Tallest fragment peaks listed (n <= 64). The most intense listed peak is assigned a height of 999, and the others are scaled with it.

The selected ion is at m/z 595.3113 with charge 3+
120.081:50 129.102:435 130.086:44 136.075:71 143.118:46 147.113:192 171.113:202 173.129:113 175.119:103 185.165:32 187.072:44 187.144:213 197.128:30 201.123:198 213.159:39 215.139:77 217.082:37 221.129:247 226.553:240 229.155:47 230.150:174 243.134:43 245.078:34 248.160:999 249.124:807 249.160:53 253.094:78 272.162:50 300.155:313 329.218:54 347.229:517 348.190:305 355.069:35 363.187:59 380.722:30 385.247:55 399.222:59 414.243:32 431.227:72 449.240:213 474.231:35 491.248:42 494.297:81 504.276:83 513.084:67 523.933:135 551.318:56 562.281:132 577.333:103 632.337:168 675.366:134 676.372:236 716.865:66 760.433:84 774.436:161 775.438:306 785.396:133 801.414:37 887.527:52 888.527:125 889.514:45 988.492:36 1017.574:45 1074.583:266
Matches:
1. TIHDELSEVKQTVER | high, 90%
PTMs: none
Theoretical neutral mass: 1782.9112 Da
Precursor mass error: +0.5 ppm
Share of listed intensity explained: 12%
From protein: S-layer protein (Ferpe_0956, H9UC23)
Order taken from the database: T1-I2, D4-V9, T12-E14
Explained peaks:
120.081 50 none
129.102 435 none
130.086 44 none
136.075 71 none
143.118 46 none
147.113 192 none
171.113 202 none
173.129 113 none
175.119 103 y1
185.165 32 none
187.072 44 none
187.144 213 a2
197.128 30 b2-18
201.123 198 none
213.159 39 none
215.139 77 b2
217.082 37 none
221.129 247 none
226.553 240 none
229.155 47 none
230.150 174 none
243.134 43 none
245.078 34 none
248.160 999 none
249.124 807 none
249.160 53 none
253.094 78 none
272.162 50 none
300.155 313 none
329.218 54 none
347.229 517 none
348.190 305 none
355.069 35 none
363.187 59 none
380.722 30 y6^2
385.247 55 none
399.222 59 none
414.243 32 none
431.227 72 none
449.240 213 none
474.231 35 none
491.248 42 none
494.297 81 none
504.276 83 y4
513.084 67 none
523.933 135 y13^3
551.318 56 none
562.281 132 none
577.333 103 none
632.337 168 y5
675.366 134 none
676.372 236 none
716.865 66 y12^2
760.433 84 y6
774.436 161 none
775.438 306 none
785.396 133 y13^2
801.414 37 none
887.527 52 none
888.527 125 none
889.514 45 none
988.492 36 none
1017.574 45 none
1074.583 266 none
Looks chimeric with: IGEIVIAQSEK (2+, m/z 593.84): 147.113 y1 | 171.113 b2 | 300.155 b3 | 363.187 y3 | 491.248 y4 | 562.281 y5 | 675.366 y6 | 774.436 y7

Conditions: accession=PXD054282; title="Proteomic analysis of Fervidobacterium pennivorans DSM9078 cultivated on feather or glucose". The material is from Fervidobacterium pennivorans DSM 9078. Sample conditions: strain: DSM 9078; genome: CP003260. Proteins were proteolysed with trypsin. The experiment used Orbitrap Exploris 480 as its mass spectrometer.